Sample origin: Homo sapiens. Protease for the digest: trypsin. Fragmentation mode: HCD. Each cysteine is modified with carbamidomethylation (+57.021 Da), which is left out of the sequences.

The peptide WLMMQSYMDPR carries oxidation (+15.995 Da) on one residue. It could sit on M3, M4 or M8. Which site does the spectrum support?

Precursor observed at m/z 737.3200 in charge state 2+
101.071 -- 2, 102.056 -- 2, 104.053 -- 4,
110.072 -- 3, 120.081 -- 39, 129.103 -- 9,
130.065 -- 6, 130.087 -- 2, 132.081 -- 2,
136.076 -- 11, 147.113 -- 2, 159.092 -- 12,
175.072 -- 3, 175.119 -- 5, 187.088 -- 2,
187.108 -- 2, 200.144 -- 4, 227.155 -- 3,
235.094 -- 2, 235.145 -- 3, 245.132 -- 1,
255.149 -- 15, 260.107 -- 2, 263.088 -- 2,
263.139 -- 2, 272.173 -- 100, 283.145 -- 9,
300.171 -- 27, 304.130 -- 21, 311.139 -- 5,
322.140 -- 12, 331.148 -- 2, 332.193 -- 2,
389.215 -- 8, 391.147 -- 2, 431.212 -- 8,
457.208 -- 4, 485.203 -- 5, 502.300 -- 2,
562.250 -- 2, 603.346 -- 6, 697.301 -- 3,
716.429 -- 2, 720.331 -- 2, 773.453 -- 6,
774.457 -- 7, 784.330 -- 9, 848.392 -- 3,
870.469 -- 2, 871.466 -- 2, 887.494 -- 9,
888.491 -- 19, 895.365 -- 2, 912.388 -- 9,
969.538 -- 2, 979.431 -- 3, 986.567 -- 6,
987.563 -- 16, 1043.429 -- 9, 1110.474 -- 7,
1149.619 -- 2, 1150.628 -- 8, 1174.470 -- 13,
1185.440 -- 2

M8 carries the modification: WLMMQSYM[Oxidation]DPR. Judged by y5+ at 697.301, y6+ at 784.330 and y7+ at 912.388, the fit is to M8 and not to M4. The ion evidence from y6+ at 784.330, y7+ at 912.388 and y8+ at 1043.429 matches a modified M8 and not a modification on M3.

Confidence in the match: firm
Assignments: 101.071 immonium Q, 104.053 immonium M, 136.076 immonium Y, 159.092 immonium W, 175.119 y1+, 235.094 int. MM-CO, 245.132 int. LM, 260.107 int. MQ, 263.088 int. MM, 272.173 y2+, 300.171 b2+, 391.147 int. MMQ, 431.212 b3+, 562.250 b4+, 697.301 y5+, 720.331 y6-CH4SO+, 784.330 y6+, 848.392 y7-CH4SO+, 895.365 y7-NH3+, 912.388 y7+, 979.431 y8-CH4SO+, 1043.429 y8+, 1110.474 y9-CH4SO+, 1174.470 y9+, 1185.440 b9-NH3+